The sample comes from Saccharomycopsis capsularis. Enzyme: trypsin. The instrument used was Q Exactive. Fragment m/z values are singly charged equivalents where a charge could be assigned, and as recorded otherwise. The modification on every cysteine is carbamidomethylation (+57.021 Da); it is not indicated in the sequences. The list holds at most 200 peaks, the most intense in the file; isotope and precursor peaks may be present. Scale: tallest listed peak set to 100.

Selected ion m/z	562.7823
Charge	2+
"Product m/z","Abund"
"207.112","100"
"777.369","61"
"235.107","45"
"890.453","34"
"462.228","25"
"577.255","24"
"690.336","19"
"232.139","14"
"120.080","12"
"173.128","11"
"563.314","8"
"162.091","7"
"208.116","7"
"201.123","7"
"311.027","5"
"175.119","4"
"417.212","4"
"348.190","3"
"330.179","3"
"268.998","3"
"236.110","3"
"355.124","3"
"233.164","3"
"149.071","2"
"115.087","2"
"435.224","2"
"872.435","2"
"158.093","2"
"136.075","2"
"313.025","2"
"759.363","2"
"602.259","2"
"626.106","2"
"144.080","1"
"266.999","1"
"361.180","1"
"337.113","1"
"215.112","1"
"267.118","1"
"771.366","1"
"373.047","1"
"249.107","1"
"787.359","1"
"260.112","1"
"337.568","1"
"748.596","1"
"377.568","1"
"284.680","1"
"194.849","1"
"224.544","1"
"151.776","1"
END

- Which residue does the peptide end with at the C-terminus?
  Arginine, R.

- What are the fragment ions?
  175.119: y1 +R | 232.139: y2 +G | 361.180: y3 +E | 462.228: y4 +T | 577.255: y5 +D | 690.336: y6 +L | 777.369: y7 +S | 890.453: y8 +L | 235.107: b2 +SF | 348.190: b3 +L | 435.224: b4 +S | 158.093: y1-NH3 | 215.112: y2-NH3 | 759.363: y7-H2O | 872.435: y8-H2O | 330.179: b3-H2O | 417.212: b4-H2O | 207.112: a2 | 173.128: internal LS-CO | 201.123: internal LS | 120.080: immonium F | 208.116: a2 isotope | 236.110: b2 isotope

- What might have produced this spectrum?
  #1 SFLSLDTEGR [0.99]

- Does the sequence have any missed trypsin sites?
  No site was missed.

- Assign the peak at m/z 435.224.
  m/z 435.224 is due to b4, that is, the first 4 residues (SFLS), charge 1+.

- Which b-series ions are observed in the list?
  b2, b3 and b4.